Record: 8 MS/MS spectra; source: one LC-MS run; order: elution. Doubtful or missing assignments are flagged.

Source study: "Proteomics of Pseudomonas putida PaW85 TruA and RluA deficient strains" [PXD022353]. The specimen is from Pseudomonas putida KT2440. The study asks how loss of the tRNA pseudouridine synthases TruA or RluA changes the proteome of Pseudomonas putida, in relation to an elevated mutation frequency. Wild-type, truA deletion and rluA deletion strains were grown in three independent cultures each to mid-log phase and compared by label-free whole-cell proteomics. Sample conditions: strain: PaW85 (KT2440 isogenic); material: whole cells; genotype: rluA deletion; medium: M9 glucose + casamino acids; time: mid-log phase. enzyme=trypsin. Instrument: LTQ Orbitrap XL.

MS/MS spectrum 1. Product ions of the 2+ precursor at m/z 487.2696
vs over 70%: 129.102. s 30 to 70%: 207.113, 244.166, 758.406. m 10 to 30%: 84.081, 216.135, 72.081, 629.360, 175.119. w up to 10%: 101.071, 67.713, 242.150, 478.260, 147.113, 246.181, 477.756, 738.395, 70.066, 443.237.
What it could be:
  SKEGLGSAPK | probable
Modified residues: none
Intensity explained: 65%
Protein: Bis(5'-nucleosyl)-tetraphosphatase, symmetrical (apaH, Q88QT8)
Peak identities:
147.11,y1
244.17,y2
629.36,y7
758.41,y8
216.14,b2
129.10,y1-H2O
478.26,parent-H2O++
70.07,P immonium
84.08,K-NH3 immonium

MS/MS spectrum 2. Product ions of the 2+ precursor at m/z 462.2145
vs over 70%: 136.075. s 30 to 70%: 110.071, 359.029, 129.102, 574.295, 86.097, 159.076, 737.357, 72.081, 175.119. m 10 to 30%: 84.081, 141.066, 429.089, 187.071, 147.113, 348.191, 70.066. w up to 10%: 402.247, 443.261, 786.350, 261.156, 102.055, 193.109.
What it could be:
  GEYGDVQR | favoured
Peak identities:
175.12,y1
402.25,y3
574.30,y5
737.36,y6
187.07,b2
159.08,a2
72.08,V immonium
102.06,E immonium
136.08,Y immonium

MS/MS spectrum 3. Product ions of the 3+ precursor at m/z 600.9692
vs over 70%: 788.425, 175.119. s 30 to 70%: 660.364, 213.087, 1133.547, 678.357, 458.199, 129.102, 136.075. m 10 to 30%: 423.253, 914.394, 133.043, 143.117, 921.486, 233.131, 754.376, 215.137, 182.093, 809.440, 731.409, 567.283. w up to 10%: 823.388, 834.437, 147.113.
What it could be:
  EERPELC(+57.02)VGAGTVLDR | probable
Modified residues: carbamidomethylation on C7
Intensity explained: 44%
Protein: 2-dehydro-3-deoxy-phosphogluconate aldolase (eda, A0A1B2FA86)
Peak identities:
175.12,y1
660.36,y6
731.41,y7
788.43,y8
754.38,b6
914.39,b7
133.04,C(cam) immonium

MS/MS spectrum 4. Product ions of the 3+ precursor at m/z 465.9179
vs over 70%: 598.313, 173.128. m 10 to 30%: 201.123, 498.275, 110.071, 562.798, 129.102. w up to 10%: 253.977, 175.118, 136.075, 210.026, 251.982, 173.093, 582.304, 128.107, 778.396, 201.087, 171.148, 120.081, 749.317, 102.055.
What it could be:
  SIAESLGRPFYR | probable
Modified residues: none
Intensity explained: 85%
Protein: Lon protease (lon-I, Q88MX5)
Peak identities:
175.12,y1
582.30,y4
498.28,y8++
562.80,y9++
598.31,y10++
201.12,b2
778.40,y6-NH3
173.13,a2
173.09,int(AE-CO)
201.09,int(AE)
102.06,E immonium
120.08,F immonium
136.08,Y immonium

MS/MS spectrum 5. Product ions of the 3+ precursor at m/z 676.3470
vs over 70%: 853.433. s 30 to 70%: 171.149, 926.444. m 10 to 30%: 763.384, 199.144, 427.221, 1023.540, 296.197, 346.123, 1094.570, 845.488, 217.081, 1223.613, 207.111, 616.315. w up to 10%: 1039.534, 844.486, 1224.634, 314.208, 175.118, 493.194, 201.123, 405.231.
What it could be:
  VVSEEFLEAGIPHVDMVR | probable
Modified residues: none
Intensity explained: 69%
Protein: Acetyltransferase, GNAT family (PP_4018, Q88FR5)
Peak identities:
175.12,y1
405.23,y3
853.43,y7
427.22,y7++
1023.54,y9
1094.57,y10
1223.61,y11
199.14,b2
171.15,a2
217.08,int(SE)
346.12,int(SEE)
493.19,int(SEEF)

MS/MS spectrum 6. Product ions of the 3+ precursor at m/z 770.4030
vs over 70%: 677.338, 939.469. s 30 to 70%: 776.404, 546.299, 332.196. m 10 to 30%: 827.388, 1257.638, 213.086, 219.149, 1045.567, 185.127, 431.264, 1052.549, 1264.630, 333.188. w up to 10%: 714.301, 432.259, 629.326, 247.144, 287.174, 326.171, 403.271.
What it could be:
  LAFVLSKDGNPDIYVMNVASR | probable
Modified residues: none
Intensity explained: 93%
Protein: Tol-Pal system protein TolB (tolB, P0A173)
Peak identities:
333.19,y3
432.26,y4
546.30,y5
677.34,y6
776.40,y7
939.47,y8
1052.55,y9
1264.63,y11
185.13,b2
332.20,b3
431.26,b4
1045.57,b10
1257.64,b12
629.33,b12++
403.27,a4
213.09,int(PD)
219.15,int(FV-CO)
247.14,int(FV)
326.17,int(PDI)

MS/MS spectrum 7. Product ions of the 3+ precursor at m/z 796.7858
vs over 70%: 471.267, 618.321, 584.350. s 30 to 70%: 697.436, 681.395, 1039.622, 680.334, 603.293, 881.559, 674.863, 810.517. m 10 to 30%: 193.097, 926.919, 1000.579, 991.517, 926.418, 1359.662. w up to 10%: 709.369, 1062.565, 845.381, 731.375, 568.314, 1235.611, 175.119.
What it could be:
  LPAGTQLPAGSNQLSAALLLPAGAR as its M+1 isotope | probable
Modified residues: none
Intensity explained: 57%
Peak identities:
175.12,y1
471.27,y5
584.35,y6
697.44,y7
810.52,y8
881.56,y9
1039.62,y11
568.31,b6
681.40,b7

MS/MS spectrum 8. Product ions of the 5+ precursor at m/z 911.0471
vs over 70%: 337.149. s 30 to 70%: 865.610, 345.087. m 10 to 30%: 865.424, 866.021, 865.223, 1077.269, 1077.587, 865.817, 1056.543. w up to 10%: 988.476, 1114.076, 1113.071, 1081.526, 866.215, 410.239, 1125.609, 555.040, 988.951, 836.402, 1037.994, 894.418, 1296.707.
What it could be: not identified